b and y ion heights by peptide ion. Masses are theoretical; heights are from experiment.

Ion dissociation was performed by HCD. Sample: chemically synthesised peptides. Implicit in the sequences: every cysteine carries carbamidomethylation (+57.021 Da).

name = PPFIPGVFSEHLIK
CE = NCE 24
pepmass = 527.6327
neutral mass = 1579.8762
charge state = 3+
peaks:
147.113;51 "y1"
260.197;26 "y2"
437.245;82 "y7²⁺"
455.265;24 "b4"
563.816;39 "y10²⁺"
604.809;36 "b11²⁺"
609.340;81 "b6"
639.382;23 "y5"
661.351;76 "b12²⁺"
708.408;100 "b7"
717.893;44 "b13²⁺"
726.414;61 "y6"
742.419;23 "y13²⁺"
873.483;63 "y7"
END

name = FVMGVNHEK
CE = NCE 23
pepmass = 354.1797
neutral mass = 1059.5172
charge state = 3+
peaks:
147.113;67 "y1"
207.111;2 "y3²⁺"
247.144;18 "b2"
264.132;2 "y4²⁺"
276.155;16 "y2"
313.666;5 "y5²⁺"
342.177;24 "y6²⁺"
407.697;93 "y7²⁺"
413.214;7 "y3"
435.206;1 "b4"
457.232;15 "y8²⁺"
527.257;20 "y4"
626.326;13 "y5"
683.347;100 "y6"
814.388;13 "y7"
END

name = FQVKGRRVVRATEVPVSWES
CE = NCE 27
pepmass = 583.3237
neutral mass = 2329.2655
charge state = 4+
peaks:
106.050;17 "y1"
235.092;7 "y2"
421.172;2 "y3"
436.764;1 "b7²⁺"
509.967;1 "b13³⁺"
542.990;11 "b14³⁺"
575.341;7 "b15³⁺"
608.364;49 "b16³⁺"
637.374;100 "b17³⁺"
680.349;1 "y12²⁺"
699.401;95 "b18³⁺"
728.406;2 "y19³⁺"
742.415;47 "b19³⁺"
813.981;2 "b14²⁺"
912.042;2 "b16²⁺"
955.558;4 "b17²⁺"
1048.597;1 "b18²⁺"
END

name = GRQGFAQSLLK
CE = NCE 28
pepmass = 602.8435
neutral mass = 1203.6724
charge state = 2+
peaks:
147.113;57 "y1"
214.130;10 "b2"
260.197;47 "y2"
342.188;3 "b3"
373.191;7 "b7²⁺"
373.281;9 "y3"
416.707;21 "b8²⁺"
460.313;14 "y4"
473.249;12 "b9²⁺"
496.282;4 "y9²⁺"
529.791;9 "b10²⁺"
546.278;5 "b5"
588.372;5 "y5"
617.315;11 "b6"
659.409;6 "y6"
745.374;22 "b7"
832.406;39 "b8"
863.499;9 "y8"
945.490;100 "b9"
991.557;12 "y9"
1058.574;81 "b10"
END

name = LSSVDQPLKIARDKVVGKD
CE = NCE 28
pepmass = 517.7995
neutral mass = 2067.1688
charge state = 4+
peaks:
134.045;3 "y1"
201.123;19 "b2"
262.140;1 "y2"
288.155;1 "b3"
319.161;3 "y3"
418.230;2 "y4"
480.296;2 "y13³⁺"
484.774;1 "b9²⁺"
494.283;1 "y9²⁺"
502.251;1 "b5"
517.298;21 "y5"
517.967;4 "b14³⁺"
522.982;3 "y14³⁺"
550.825;2 "y10²⁺"
561.325;16 "y15³⁺"
594.348;15 "y16³⁺"
603.019;1 "b17³⁺"
614.872;2 "y11²⁺"
623.358;100 "y17³⁺"
645.393;1 "y6"
652.369;100 "y18³⁺"
671.414;1 "y12²⁺"
719.941;16 "y13²⁺"
760.420;1 "y7"
776.446;1 "b14²⁺"
783.970;4 "y14²⁺"
841.483;13 "y15²⁺"
891.018;2 "y16²⁺"
END